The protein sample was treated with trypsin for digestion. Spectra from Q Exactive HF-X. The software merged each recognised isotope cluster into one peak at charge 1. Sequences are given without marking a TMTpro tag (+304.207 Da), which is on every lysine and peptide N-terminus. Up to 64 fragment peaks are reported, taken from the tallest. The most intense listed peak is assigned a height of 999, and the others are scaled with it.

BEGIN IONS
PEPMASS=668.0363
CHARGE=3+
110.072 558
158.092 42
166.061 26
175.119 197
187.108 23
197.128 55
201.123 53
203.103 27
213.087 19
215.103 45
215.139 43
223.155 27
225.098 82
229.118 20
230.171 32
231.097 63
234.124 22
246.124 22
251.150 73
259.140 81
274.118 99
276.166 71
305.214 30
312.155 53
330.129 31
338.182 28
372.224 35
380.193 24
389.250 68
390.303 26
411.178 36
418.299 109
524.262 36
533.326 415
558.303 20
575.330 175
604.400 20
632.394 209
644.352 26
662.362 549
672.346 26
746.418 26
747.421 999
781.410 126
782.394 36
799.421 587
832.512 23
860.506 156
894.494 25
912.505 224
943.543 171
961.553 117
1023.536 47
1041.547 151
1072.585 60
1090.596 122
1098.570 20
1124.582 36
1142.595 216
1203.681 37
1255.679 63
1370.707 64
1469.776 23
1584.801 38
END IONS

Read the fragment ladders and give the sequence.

The 3+ precursor at m/z 668.0363 corresponds to a neutral mass of 2001.087 Da.

Here is the y series, read from the C-terminus and starting from water plus a proton (19.018):
y1 175.119: +156.101 = R
y2 276.166: +101.047 = T
y3 389.250: +113.084 = L/I
y4 575.330: +186.080 = W
y5 662.362: +87.032 = S
y6 799.421: +137.059 = H
y7 912.505: +113.084 = L/I
y8 1041.547: +129.042 = E
y9 1142.595: +101.048 = T
y10 1255.679: +113.084 = L/I
y11 1370.707: +115.028 = D
y12 1469.776: +99.069 = V
y13 1584.801: +115.025 = D
MH+ exceeds the last y ion by 417.29, corresponding to L/I with the terminal +304.21

b series, N-terminal residue first, counted from a proton (1.007):
b1 418.299: +417.292 = L/I with the terminal +304.21
b2 533.326: +115.027 = D
b3 632.394: +99.068 = V
b4 747.421: +115.027 = D
b5 860.506: +113.085 = L/I
b6 961.553: +101.047 = T
b7 1090.596: +129.043 = E
b8 1203.681: +113.085 = L/I

So the match is LDVDITELHSWITR, and its mass works out to 2001.086 Da. Note that the steps do not separate L from I.

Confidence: 0.99
Assignments: 747.42 -> b4, 799.42 -> y6, 110.07 -> H immonium, 662.36 -> y5, 533.33 -> b2, 912.51 -> y7, 1142.60 -> y9, 632.39 -> b3, 175.12 -> y1, 575.33 -> y4, 943.54 -> b6-H2O, 860.51 -> b5, 1041.55 -> y8, 781.41 -> y6-H2O, 1090.60 -> b7, 961.55 -> b6, 418.30 -> b1, 274.12 -> int SW, 225.10 -> int HS, 259.14 -> y2-NH3, 251.15 -> int LH, 276.17 -> y2, 389.25 -> y3, 1370.71 -> y11, 1255.68 -> y10, 231.10 -> int TE, 1072.59 -> b7-H2O, 197.13 -> int IT-H2O, 201.12 -> int DI-CO, 1023.54 -> y8-H2O, 215.10 -> int DV, 215.14 -> int IT, 158.09 -> y1-NH3, 1584.80 -> y13, 1203.68 -> b8, 782.39 -> y6-NH3, 1124.58 -> y9-H2O, 524.26 -> int LHSW, 411.18 -> int HSW, 372.22 -> y3-NH3, 330.13 -> int DVD, 305.21 -> cleaved tag, 338.18 -> int LHS, 223.16 -> int LH-CO, 203.10 -> int TE-CO, 644.35 -> y5-H2O, 390.30 -> a1, 894.49 -> y7-H2O, 380.19 -> int ELH, 1469.78 -> y12, 832.51 -> a5, 187.11 -> int DV-CO, 246.12 -> int SW-CO, 558.30 -> y4-NH3, 604.40 -> a3, 229.12 -> int DI, 213.09 -> int TE-H2O